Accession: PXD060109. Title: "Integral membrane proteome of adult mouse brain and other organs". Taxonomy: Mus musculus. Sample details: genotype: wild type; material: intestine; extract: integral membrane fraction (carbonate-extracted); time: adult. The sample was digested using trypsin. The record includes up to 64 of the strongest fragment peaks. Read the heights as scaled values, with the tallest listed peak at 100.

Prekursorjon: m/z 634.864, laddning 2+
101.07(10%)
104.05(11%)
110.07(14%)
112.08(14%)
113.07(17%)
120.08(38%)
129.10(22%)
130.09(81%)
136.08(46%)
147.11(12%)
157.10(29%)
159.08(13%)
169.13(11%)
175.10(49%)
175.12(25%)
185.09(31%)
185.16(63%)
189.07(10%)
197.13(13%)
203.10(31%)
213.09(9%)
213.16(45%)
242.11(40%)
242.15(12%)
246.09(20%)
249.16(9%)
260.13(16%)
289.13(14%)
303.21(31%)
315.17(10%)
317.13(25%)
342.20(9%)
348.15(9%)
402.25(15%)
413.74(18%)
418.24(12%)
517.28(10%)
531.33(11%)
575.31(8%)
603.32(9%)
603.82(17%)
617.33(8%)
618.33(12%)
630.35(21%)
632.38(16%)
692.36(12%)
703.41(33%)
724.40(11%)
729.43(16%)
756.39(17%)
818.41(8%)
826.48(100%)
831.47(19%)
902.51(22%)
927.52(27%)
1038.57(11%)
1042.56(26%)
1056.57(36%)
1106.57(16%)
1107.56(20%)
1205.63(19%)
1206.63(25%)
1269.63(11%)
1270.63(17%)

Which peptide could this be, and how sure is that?
  VLETPVIDNIR, almost certain

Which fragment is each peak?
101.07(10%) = ?
104.05(11%) = ?
110.07(14%) = ?
112.08(14%) = ?
113.07(17%) = ?
120.08(38%) = ?
129.10(22%) = ?
130.09(81%) = ?
136.08(46%) = ?
147.11(12%) = ?
157.10(29%) = ?
159.08(13%) = ?
169.13(11%) = ?
175.10(49%) = ?
175.12(25%) = y_1
185.09(31%) = ?
185.16(63%) = a_2
189.07(10%) = ?
197.13(13%) = ?
203.10(31%) = ?
213.09(9%) = ?
213.16(45%) = b_2
242.11(40%) = ?
242.15(12%) = ?
246.09(20%) = ?
249.16(9%) = ?
260.13(16%) = ?
289.13(14%) = ?
303.21(31%) = ?
315.17(10%) = ?
317.13(25%) = ?
342.20(9%) = b_3
348.15(9%) = ?
402.25(15%) = y_3
413.74(18%) = y_7^2+
418.24(12%) = ?
517.28(10%) = y_4
531.33(11%) = ?
575.31(8%) = ?
603.32(9%) = ?
603.82(17%) = ?
617.33(8%) = ?
618.33(12%) = ?
630.35(21%) = y_5
632.38(16%) = ?
692.36(12%) = ?
703.41(33%) = ?
724.40(11%) = ?
729.43(16%) = y_6
756.39(17%) = ?
818.41(8%) = ?
826.48(100%) = y_7
831.47(19%) = ?
902.51(22%) = ?
927.52(27%) = y_8
1038.57(11%) = y_9-H2O
1042.56(26%) = ?
1056.57(36%) = y_9
1106.57(16%) = ?
1107.56(20%) = ?
1205.63(19%) = ?
1206.63(25%) = ?
1269.63(11%) = ?
1270.63(17%) = ?
Further peaks fit a co-eluting peptide: TTGMGAIYGM(ox)AQATIDRK (3+, m/z 634.31): y_1 147.11, b_2 203.10, y_2 303.21, y_3 418.24, y_4 531.33, y_5 632.38, y_6 703.41, y_7 831.47, y_8 902.51, y_10 1106.57, y_11 1269.63